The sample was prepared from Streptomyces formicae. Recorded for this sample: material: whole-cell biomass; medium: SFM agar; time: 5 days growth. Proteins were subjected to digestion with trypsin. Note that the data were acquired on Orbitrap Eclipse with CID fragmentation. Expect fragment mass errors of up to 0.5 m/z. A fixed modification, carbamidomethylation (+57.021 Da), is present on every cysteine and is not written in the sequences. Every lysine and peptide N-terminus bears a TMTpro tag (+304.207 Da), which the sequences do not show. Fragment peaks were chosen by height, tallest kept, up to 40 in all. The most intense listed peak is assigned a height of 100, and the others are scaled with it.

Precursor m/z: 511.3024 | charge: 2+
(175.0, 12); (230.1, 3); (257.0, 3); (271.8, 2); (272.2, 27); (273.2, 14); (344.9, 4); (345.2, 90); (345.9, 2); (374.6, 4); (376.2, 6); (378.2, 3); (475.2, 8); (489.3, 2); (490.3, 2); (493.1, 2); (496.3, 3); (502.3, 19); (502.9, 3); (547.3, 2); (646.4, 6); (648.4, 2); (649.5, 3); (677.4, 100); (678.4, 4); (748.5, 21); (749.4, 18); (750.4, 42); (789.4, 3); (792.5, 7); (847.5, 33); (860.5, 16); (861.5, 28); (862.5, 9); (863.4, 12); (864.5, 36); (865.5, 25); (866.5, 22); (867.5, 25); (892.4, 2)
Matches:
- AVSDAVR (confidence 99%)
PTMs: only the fixed ones
Elemental formula: C37[13C]7H77N11[15N]2O14
Theoretical neutral mass: 1020.5888 Da
Precursor mass error: +1.4 ppm
Cleavages seen: 5 of 6
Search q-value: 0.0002
Organism: Streptomyces formicae
Measured neutral mass: 1020.590 Da
Residues whose order the peaks leave open: S3-D4
Interpreted peaks:
y(1)	175.0
y(3)	345.2
b(1)	376.2
b(2)	475.2
precursor-H2O²⁺	502.3
y(5)	547.3
y(6)	646.4
a(4)	649.5
b(4)	677.4
b(4) isotope	678.4
b(5)	748.5
b(6)	847.5